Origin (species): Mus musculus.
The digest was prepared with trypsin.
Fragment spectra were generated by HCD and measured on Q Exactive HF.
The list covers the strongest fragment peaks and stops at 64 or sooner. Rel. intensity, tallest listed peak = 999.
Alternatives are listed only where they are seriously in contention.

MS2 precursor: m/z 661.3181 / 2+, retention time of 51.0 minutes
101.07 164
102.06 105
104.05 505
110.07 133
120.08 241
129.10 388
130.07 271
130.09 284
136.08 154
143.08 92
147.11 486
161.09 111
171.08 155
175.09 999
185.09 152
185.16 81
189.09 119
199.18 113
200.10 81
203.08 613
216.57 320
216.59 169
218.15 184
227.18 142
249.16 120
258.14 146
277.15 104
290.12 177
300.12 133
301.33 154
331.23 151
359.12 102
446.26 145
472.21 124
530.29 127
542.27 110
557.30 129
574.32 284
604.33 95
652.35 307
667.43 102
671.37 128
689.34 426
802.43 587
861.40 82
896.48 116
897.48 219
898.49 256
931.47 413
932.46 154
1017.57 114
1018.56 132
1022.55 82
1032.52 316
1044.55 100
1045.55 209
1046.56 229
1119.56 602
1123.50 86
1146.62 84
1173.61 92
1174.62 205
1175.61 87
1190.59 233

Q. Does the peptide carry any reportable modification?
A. No modification to report.

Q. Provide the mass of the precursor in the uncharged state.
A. M = (m/z − 1.00728) × 2 = 1320.622 Da.

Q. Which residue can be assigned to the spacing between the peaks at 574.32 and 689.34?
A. The peaks are 115.02 apart, matching aspartate (D) with residue mass 115.03.

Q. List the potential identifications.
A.
1) MASTELDQDLAK (99%)

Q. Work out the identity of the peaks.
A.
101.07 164 Imm-Q
102.06 105 Imm-E
104.05 505 Imm-M
110.07 133 unknown
120.08 241 unknown
129.10 388 y1-18
130.07 271 unknown
130.09 284 y1-17
136.08 154 unknown
143.08 92 unknown
147.11 486 y1
161.09 111 int(ST-28)
171.08 155 int(ST-18)
175.09 999 a2
185.09 152 unknown
185.16 81 unknown
189.09 119 int(ST)
199.18 113 unknown
200.10 81 unknown
203.08 613 b2
216.57 320 unknown
216.59 169 unknown
218.15 184 y2
227.18 142 unknown
249.16 120 unknown
258.14 146 unknown
277.15 104 unknown
290.12 177 b3
300.12 133 unknown
301.33 154 unknown
331.23 151 y3
359.12 102 int(DQD)
446.26 145 y4
472.21 124 int(LDQD)
530.29 127 unknown
542.27 110 unknown
557.30 129 y5-17
574.32 284 y5
604.33 95 unknown
652.35 307 unknown
667.43 102 unknown
671.37 128 unknown
689.34 426 y6
802.43 587 y7
861.40 82 unknown
896.48 116 unknown
897.48 219 unknown
898.49 256 unknown
931.47 413 y8
932.46 154 unknown
1017.57 114 unknown
1018.56 132 unknown
1022.55 82 unknown
1032.52 316 y9
1044.55 100 unknown
1045.55 209 unknown
1046.56 229 unknown
1119.56 602 y10
1123.50 86 unknown
1146.62 84 unknown
1173.61 92 unknown
1174.62 205 unknown
1175.61 87 unknown
1190.59 233 y11

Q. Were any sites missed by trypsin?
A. No missed cleavages.

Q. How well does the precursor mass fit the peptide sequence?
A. Referenced to the computed m/z of 661.3188, the error is -1.1 ppm.

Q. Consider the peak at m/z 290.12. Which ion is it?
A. Ion: b3. m/z: 290.12. Corresponds to the first 3 residues (MAS), charge 1+.